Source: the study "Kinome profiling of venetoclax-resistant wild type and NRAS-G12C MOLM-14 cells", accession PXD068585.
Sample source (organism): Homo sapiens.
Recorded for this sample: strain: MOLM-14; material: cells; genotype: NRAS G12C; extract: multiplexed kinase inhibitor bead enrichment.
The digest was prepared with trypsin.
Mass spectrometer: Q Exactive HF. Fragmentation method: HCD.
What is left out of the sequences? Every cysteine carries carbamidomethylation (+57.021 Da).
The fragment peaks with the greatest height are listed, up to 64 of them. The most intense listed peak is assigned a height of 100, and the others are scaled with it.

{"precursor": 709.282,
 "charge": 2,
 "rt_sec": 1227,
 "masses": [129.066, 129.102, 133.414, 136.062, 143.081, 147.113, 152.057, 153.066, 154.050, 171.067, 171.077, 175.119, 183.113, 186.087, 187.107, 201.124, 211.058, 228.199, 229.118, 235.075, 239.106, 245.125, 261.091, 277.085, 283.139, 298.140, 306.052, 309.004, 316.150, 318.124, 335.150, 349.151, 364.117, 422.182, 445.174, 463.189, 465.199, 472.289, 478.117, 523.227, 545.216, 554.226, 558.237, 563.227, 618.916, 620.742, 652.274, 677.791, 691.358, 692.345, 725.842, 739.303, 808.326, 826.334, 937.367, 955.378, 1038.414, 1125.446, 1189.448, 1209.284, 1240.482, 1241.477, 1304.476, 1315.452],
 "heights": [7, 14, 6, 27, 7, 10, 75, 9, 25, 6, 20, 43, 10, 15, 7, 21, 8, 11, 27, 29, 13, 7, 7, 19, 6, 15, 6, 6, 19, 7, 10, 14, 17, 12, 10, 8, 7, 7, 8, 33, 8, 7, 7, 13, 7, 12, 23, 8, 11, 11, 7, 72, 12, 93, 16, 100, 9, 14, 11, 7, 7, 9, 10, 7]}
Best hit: LDSM(ox)ESSETSCR (prob. 99%)
Modified residues: oxidation on M4; Intensity explained: 59%; Cleavages seen: 11 of 11; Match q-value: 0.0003; From protein: 5'-AMP-activated protein kinase subunit beta-2 (PRKAB2, O43741); Position in protein: 168-179; Organism: Homo sapiens; Neutral mass: 1416.549 Da; Order taken from the database: none
Marked peaks: 175.119 y1; 201.124 a2; 229.118 b2; 235.075 int SM(ox); 277.085 int M(ox)E; 298.140 b3-H2O; 316.150 b3; 318.124 y2-NH3; 335.150 y2; 364.117 int SM(ox)E; 422.182 y3; 445.174 b4-H2O; 463.189 b4; 523.227 y4; 652.274 y5; 739.303 y6; 808.326 y7-H2O; 826.334 y7; 937.367 y8-H2O; 955.378 y8; 1038.414 y9-CH4SO; 1125.446 y10-CH4SO; 1189.448 y10; 1240.482 y11-CH4SO; 1241.477 y11-CH4SO M+1; 1304.476 y11